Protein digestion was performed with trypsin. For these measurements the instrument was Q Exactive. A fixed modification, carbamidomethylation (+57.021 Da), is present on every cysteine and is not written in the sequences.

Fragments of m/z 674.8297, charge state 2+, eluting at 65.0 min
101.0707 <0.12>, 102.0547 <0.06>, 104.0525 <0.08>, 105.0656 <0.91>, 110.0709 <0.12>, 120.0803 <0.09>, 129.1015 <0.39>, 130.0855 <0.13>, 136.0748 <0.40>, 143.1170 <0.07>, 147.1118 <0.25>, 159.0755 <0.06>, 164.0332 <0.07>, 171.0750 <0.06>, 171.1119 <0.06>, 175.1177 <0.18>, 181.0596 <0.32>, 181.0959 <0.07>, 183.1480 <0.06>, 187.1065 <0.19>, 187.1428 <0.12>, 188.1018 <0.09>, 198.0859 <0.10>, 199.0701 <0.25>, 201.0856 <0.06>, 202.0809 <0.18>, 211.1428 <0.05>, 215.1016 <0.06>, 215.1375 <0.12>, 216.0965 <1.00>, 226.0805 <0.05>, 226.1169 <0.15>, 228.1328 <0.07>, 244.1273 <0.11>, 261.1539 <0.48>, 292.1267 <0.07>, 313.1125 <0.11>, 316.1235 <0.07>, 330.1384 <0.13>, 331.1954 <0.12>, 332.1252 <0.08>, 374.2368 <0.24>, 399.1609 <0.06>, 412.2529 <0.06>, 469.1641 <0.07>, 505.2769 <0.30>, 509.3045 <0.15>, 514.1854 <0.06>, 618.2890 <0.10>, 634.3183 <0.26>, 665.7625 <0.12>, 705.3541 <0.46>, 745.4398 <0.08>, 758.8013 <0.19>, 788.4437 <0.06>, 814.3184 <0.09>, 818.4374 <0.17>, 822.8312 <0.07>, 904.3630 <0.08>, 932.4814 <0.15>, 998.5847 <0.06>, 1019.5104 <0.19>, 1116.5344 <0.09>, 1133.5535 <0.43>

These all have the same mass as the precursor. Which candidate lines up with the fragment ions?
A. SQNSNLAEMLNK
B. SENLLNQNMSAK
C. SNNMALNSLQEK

SQNSNLAEMLNK, labeled A.

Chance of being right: 99%
What each peak is:
147.1118,y1+
261.1539,y2+
374.2368,y3+
505.2769,y4+
634.3183,y5+
705.3541,y6+
818.4374,y7+
932.4814,y8+
1019.5104,y9+
1133.5535,y10+
216.0965,b2+
330.1384,b3+
129.1015,y1-H2O+
130.0855,y1-NH3+
244.1273,y2-NH3+
1116.5344,y10-NH3+
198.0859,b2-H2O+
199.0701,b2-NH3+
313.1125,b3-NH3+
399.1609,b4-H2O+
514.1854,b5-NH3+
188.1018,a2+
201.0856,int(AE)
202.0809,int(NS)
228.1328,int(NL)
316.1235,int(NSN)
332.1252,int(AEM)
101.0707,imm(Q)
102.0547,imm(E)
104.0525,imm(M)